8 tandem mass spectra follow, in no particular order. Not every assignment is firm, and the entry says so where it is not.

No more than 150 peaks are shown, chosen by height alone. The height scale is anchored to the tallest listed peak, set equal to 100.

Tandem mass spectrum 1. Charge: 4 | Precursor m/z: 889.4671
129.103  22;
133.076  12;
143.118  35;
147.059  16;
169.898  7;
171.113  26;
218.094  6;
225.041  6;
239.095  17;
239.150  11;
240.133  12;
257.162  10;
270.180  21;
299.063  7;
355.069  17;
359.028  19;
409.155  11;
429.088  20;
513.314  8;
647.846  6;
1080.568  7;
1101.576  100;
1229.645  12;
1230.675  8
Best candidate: AVVLARPDEQGNLEVC[+71.0371]AYVVQKPGSEFAPAGLR
Estimated probability: 60%
Runners-up: another sequence or form (confidence 40%)
Measured neutral mass: 3553.839 Da
Assigned peaks:
y5	513.314
y5++	257.162
y11	1101.576
y12	1229.645
b2	171.113
b3	270.180
a2	143.118
int APA	240.133
int C[+71.0371]AY	409.155

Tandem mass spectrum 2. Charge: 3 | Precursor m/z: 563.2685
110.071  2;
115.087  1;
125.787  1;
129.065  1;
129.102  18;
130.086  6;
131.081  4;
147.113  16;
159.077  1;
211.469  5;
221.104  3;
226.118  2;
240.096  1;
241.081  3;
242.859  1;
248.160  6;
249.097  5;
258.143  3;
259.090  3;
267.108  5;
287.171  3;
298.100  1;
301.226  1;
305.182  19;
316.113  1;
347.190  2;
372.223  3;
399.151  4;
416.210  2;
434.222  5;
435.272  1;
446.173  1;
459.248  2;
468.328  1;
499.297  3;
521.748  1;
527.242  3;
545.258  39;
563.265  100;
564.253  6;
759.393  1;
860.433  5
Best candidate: KVGSYYM(+15.99)YTTETTK
Estimated probability: 60%
Runners-up: another sequence or form (confidence 40%)
Measured neutral mass: 1686.784 Da
Assigned peaks:
y1	147.113
y2	248.160
b4	372.223
y1-H2O	129.102
y1-NH3	130.086
precursor+++	563.265

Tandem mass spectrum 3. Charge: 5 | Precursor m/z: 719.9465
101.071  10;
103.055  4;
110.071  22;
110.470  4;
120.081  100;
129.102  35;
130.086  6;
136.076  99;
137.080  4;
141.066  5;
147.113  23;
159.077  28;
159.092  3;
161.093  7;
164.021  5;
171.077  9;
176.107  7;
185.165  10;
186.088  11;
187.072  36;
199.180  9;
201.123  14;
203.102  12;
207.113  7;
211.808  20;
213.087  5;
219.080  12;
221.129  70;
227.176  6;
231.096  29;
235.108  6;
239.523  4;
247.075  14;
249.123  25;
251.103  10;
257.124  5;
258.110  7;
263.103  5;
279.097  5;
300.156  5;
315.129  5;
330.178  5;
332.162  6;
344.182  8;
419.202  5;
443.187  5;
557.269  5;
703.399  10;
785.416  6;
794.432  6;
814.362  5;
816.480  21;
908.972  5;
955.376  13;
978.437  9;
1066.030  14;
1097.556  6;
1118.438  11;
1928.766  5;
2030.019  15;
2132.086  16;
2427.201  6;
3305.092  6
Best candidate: DAAGQYSFDYVTFTSSSTVHTFMHVLGEELKK
Estimated probability: 90%
Precursor mass error: -0.4 ppm; Backbone bonds with an ion: 10 of 31; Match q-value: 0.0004; Species: Bacillus subtilis; Measured neutral mass: 3594.696 Da
Assigned peaks:
y1	147.113
y6	703.399
y7	816.480
y18	2030.019
b2	187.072
b3	258.110
b4	315.129
b5	443.187
b9	955.376
b10	1118.438
y1-H2O	129.102
y1-NH3	130.086
a2	159.077
int GQ	186.088
int VT	201.123
int SF-CO	207.113
int TF-CO	221.129
int SF	235.108
int TF	249.123
int YS	251.103
int AGQ	257.124
int FD	263.103
int DY	279.097
int LGE	300.156
imm. Q	101.071
imm. H	110.071
imm. F	120.081
imm. Y	136.076
imm. Y isotope	137.080

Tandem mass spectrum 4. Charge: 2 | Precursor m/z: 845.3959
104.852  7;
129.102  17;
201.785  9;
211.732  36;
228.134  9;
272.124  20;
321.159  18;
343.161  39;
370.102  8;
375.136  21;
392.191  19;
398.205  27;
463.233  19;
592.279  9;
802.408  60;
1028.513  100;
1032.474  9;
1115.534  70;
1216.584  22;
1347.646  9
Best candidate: AGVDMTSPEPIEAAC[+71.0371]K
Estimated probability: 90%
Species: Bacillus subtilis; Measured neutral mass: 1688.777 Da
Assigned peaks:
y2	321.159
y3	392.191
y4	463.233
y5	592.279
y7	802.408
y9	1028.513
y10	1115.534
y11	1216.584
y12	1347.646
b3	228.134
b4	343.161
y1-H2O	129.102
int GVD	272.124

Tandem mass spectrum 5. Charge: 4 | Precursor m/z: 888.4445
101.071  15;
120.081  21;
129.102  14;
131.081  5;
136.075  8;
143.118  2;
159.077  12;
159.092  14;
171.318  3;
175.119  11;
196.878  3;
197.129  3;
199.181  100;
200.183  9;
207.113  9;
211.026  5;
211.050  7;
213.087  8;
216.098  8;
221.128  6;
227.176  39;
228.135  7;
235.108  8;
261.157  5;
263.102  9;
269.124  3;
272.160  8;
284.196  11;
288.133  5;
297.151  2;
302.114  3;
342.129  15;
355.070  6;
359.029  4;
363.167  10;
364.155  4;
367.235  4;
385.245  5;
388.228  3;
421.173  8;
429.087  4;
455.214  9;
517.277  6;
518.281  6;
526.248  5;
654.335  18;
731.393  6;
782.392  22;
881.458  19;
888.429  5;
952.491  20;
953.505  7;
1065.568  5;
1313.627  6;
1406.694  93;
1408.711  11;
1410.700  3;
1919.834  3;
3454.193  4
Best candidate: ILGTFDWDTQDVRDQQLLPDELAVQHENVR
Estimated probability: 90%
Precursor mass error: +0.0 ppm; Backbone bonds with an ion: 12 of 29; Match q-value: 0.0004; Species: Bacillus subtilis; Measured neutral mass: 3549.749 Da
Assigned peaks:
y1	175.119
y3	388.228
y4	517.277
y5	654.335
y6	782.392
y7	881.458
y8	952.491
y9	1065.568
y12	1406.694
b2	227.176
b3	284.196
b4	385.245
b4-H2O	367.235
a2	199.181
int GT-CO	131.081
int GT	159.077
int PD	213.087
int VQ	228.135
int FD-CO	235.108
int FD	263.102
int LGT	272.160
int DW	302.114
int PDE	342.129
int GTFD	421.173
int LPDE	455.214
int PDELA	526.248
imm. Q	101.071
imm. F	120.081
imm. W	159.092
a2 isotope	200.183

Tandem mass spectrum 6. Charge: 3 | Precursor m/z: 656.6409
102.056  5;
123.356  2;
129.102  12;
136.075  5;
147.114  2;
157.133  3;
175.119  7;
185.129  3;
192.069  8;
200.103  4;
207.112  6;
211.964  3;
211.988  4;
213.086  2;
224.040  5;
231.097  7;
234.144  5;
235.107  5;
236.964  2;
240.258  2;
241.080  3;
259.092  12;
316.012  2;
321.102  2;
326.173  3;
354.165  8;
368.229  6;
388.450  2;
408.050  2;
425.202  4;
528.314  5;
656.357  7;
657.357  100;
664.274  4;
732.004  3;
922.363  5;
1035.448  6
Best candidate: EEIAYAQKIEEGDEESK
Estimated probability: 90%
Precursor mass error: +0.1 ppm; Backbone bonds with an ion: 6 of 16; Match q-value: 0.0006; Species: Bacillus subtilis; Measured neutral mass: 1966.901 Da
Assigned peaks:
y1	147.114
y2	234.144
y6	664.274
y8	922.363
y9	1035.448
b2	259.092
y1-H2O	129.102
b2-H2O	241.080
b3-H2O	354.165
b4-H2O	425.202
a1	102.056
a2	231.097
int IA-CO	157.133
int IA	185.129
int AQ	200.103
int AY-CO	207.112
int AY	235.107
imm. Y	136.075

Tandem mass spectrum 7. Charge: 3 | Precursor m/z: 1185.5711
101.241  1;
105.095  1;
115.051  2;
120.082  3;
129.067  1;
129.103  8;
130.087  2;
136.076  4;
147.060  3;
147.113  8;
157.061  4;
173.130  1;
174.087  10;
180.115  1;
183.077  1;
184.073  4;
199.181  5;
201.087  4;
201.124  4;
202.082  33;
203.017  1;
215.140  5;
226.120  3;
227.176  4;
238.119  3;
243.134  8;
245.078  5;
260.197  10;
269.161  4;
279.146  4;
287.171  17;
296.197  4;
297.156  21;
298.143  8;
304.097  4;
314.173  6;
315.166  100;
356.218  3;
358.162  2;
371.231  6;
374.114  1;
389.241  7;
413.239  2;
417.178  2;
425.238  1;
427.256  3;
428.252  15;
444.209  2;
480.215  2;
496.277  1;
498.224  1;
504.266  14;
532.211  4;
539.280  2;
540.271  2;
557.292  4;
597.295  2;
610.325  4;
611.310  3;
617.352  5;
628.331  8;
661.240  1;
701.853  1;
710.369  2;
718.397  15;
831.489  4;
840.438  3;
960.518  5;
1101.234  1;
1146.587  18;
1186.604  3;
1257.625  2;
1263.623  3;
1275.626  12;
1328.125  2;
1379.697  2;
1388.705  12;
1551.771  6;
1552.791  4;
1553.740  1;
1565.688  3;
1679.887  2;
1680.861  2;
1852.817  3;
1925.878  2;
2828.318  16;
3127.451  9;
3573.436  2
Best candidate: NSLIEAVC[+71.0371]ELDEELMDKYLEGEEITIDELK
Estimated probability: 90%
Species: Bacillus subtilis; Measured neutral mass: 3553.691 Da
Assigned peaks:
y1	147.113
y2	260.197
y3	389.241
y4	504.266
y5	617.352
y6	718.397
y7	831.489
y8	960.518
y10	1146.587
y11	1275.626
y12	1388.705
y13	1551.771
y14	1679.887
y14++	840.438
y23	2828.318
y26	3127.451
b2	202.082
b3	315.166
b4	428.252
b5	557.292
b6	628.331
y1-H2O	129.103
y1-NH3	130.087
y3-H2O	371.231
y11-H2O	1257.625
b2-H2O	184.073
b3-H2O	297.156
b3-NH3	298.143
b5-H2O	539.280
b5-NH3	540.271
b6-H2O	610.325
b6-NH3	611.310
b7-NH3	710.369
a2	174.087
a3	287.171
int SL-CO	173.130
int EA-H2O	183.077
int LI-CO	199.181
int EA	201.087
int SL	201.124
int IT	215.140
int LI	227.176
int IE	243.134
int DE	245.078
int C[+71.0371]E	304.097
int IEA	314.173
int LIE	356.218
int ELD	358.162
int IEAV	413.239
int C[+71.0371]EL	417.178
int LIEA	427.256
imm. Y	136.076

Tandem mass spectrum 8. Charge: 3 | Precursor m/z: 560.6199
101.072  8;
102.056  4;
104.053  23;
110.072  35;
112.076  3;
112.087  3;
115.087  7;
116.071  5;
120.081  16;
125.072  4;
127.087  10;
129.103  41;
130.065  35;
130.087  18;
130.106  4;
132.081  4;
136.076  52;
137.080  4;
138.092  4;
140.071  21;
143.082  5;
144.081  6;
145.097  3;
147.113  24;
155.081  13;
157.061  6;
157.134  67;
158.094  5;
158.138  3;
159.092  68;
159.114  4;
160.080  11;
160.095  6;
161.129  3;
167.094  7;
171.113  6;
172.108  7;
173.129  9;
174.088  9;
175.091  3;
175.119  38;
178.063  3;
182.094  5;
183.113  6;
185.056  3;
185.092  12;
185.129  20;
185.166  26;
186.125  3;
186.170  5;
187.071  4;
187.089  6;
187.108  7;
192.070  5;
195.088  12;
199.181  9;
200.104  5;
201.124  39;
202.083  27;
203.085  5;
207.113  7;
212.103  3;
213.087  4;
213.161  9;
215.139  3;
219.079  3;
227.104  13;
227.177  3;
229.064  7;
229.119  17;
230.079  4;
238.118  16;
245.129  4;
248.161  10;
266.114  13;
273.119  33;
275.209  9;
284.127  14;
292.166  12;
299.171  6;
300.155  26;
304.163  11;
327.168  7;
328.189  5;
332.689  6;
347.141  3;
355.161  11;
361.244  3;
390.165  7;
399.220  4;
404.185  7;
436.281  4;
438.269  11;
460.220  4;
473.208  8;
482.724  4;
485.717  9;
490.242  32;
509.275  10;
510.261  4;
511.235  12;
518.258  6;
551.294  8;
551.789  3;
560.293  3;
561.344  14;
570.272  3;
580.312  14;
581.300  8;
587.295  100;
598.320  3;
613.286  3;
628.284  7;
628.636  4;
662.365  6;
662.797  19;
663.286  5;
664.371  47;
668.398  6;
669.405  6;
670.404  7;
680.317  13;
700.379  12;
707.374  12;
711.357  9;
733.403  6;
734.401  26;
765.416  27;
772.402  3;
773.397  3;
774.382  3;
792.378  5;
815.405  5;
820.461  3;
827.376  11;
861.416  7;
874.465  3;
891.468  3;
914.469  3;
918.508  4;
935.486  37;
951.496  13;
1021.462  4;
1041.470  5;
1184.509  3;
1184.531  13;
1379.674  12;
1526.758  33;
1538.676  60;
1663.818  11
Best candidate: QAVLDAMWTPEYKK
Estimated probability: 99%
Precursor mass error: -0.6 ppm; Backbone bonds with an ion: 9 of 13; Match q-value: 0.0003; Species: Bacillus subtilis; Measured neutral mass: 1678.838 Da
Assigned peaks:
y1	147.113
y2	275.209
y3	438.269
y5	664.371
y5++	332.689
y6	765.416
y7	951.496
b2	200.104
b3	299.171
b6	598.320
y1-H2O	129.103
y1-NH3	130.087
b2-H2O	182.094
b5-H2O	509.275
b5-NH3	510.261
b6-H2O	580.312
b6-NH3	581.300
b7-H2O	711.357
a1	101.072
a2	172.108
int LDA	300.155
int VLD	328.189
int PEY	390.165
imm. E	102.056
imm. M	104.053
imm. Y	136.076
imm. W	159.092
y1-H2O isotope	130.106
imm. Y isotope	137.080
imm. W isotope	160.095

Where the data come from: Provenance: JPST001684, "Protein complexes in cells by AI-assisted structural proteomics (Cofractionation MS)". Organism of origin: Bacillus subtilis subsp. subtilis str. 168. Proteins were proteolysed with trypsin. Acquisition instrument: Q Exactive.